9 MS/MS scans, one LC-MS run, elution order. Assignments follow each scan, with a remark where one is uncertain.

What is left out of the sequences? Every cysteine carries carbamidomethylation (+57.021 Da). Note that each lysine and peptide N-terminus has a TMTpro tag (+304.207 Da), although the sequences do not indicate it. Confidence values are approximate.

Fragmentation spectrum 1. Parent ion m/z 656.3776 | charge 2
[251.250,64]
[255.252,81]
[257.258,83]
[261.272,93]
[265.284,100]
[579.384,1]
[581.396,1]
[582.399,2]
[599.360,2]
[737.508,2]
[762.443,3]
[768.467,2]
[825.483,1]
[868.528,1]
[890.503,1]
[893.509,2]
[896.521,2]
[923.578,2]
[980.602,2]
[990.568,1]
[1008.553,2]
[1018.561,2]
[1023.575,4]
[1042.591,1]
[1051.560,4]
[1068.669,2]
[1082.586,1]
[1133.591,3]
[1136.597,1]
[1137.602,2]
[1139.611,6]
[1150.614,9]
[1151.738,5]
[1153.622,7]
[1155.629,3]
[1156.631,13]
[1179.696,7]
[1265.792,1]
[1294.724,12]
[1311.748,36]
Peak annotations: 737.508 b1 +K; 923.578 b3 +GE; 980.602 b4 +G; 1179.696 b6 +AQ; 1311.748 precursor
Possible identities:
#1 KGEGAQN, 0.45
#2 something else, 0.55

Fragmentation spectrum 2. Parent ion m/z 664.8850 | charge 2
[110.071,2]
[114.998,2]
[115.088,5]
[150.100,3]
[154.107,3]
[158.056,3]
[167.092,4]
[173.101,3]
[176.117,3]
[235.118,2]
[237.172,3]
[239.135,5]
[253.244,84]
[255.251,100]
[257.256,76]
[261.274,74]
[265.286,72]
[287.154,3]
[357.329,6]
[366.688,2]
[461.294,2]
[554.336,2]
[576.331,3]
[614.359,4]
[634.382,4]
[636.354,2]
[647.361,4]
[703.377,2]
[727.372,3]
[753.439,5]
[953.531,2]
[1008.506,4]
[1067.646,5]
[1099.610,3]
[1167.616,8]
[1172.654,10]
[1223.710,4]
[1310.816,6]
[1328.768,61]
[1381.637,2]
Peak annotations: no ion series assigned
Possible identities: none found

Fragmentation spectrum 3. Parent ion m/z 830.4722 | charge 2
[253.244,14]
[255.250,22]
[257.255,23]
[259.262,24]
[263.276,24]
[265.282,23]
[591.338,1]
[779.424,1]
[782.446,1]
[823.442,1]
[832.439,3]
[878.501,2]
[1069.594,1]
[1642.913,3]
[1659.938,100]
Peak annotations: 782.446 y4; 1069.594 y7 +STV; 591.338 b4; 779.424 b6 +ST; 878.501 b7 +V; 1659.938 precursor
Possible identities:
#1 SGAASTVTTEK, 0.85
#2 something else, 0.15

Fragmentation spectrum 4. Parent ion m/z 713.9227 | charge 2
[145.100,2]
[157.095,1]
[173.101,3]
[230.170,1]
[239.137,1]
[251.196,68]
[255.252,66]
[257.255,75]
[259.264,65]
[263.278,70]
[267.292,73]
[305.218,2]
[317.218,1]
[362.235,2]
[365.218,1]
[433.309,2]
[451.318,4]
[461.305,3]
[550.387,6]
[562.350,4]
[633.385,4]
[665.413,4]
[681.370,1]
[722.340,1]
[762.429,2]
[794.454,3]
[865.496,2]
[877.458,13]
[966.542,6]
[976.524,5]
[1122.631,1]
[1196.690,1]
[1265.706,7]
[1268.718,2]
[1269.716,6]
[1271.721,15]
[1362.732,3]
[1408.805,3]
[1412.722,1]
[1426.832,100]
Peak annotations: 451.318 y1 +K; 550.387 y2 +V; 665.413 y3 +D; 794.454 y4 +E; 865.496 y5 +A; 966.542 y6 +T; 362.235 b1 +G; 461.305 b2 +V; 562.350 b3 +T; 633.385 b4 +A; 762.429 b5 +E; 877.458 b6 +D; 976.524 b7 +V; 433.309 a2; 1426.832 precursor
Possible identities:
#1 GVTAEDVK, 0.90

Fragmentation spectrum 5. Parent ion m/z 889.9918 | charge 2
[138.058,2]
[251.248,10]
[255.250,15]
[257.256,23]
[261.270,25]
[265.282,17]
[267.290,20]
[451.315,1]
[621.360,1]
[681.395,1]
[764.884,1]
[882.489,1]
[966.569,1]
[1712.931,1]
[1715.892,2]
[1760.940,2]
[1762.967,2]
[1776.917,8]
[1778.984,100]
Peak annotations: 451.315 y1 +K; 621.360 b3 +TNT; 1778.984 precursor
Possible identities:
#1 TNTYTSQDLK, 0.55
#2 something else, 0.45

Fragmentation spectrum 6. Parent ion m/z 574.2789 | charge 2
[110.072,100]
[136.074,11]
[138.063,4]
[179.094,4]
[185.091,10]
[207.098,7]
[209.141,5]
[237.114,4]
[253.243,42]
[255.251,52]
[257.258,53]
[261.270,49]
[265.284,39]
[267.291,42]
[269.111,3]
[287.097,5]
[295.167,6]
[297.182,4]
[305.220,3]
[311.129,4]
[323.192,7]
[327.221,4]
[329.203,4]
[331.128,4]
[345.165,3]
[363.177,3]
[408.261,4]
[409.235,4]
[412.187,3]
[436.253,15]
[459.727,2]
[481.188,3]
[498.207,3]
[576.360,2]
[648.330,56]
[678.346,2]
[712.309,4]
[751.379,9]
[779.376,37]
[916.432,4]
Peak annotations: 712.309 y6; 436.253 b1 +M; 648.330 b3 +PD; 779.376 b4 +M; 916.432 b5 +H; 408.261 a1; 751.379 a4; 481.188 internal PDMH; 110.072 immonium H
Possible identities:
#1 MPDMHVN, 0.90

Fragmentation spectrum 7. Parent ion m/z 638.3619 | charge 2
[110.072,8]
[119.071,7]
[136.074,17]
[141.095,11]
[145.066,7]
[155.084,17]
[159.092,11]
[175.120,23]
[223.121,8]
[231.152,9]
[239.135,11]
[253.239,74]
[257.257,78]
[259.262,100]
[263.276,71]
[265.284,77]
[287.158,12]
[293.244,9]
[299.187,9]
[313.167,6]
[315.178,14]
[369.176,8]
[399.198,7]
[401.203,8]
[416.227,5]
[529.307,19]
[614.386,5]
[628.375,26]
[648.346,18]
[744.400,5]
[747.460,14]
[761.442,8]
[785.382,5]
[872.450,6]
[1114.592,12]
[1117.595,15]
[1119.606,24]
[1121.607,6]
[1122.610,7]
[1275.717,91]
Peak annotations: 175.120 y1 +R; 416.227 y4 +PGS; 628.375 y6 +LV; 872.450 y8 +ED; 648.346 b3 +VED; 761.442 b4 +L; 399.198 y4-NH3
Possible identities:
#1 VEDLVPGSR, 0.80
#2 something else, 0.20

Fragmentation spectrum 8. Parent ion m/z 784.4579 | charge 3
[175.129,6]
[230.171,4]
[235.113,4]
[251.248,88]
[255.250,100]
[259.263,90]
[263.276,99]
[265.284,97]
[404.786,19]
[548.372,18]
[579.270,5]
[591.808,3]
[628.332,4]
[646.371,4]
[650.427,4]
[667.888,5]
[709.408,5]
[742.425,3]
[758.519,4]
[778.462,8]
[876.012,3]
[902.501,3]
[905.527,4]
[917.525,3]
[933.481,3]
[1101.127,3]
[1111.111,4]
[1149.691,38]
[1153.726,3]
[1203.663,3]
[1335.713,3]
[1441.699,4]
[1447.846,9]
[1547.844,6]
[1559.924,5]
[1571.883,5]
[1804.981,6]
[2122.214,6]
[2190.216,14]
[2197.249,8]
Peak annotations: 548.372 y2 +PK; 905.527 y5 +LED; 404.786 b2(2+) +AK; 1149.691 b5 +PED; 1559.924 b9; 902.501 b11(2+) +ED; 646.371 y3-NH3; 778.462 precursor-H2O(3+)
Possible identities:
#1 AKPEDPSLLEDPK, 0.60
#2 something else, 0.40

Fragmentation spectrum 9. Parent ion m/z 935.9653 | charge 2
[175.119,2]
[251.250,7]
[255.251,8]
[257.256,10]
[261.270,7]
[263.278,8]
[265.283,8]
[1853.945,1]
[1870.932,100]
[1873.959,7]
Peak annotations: 175.119 y1 +R; 1870.932 precursor
Possible identities:
#1 CQLFEETQIGGER, 0.60
#2 something else, 0.40

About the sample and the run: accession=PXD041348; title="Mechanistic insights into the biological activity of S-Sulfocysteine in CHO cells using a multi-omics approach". The sample was obtained from Cricetulus griseus. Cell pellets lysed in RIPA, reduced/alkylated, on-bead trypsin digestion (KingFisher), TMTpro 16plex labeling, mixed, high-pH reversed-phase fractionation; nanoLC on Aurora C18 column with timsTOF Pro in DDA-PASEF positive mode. Protein digestion was performed with trypsin. Data were collected on timsTOF Pro.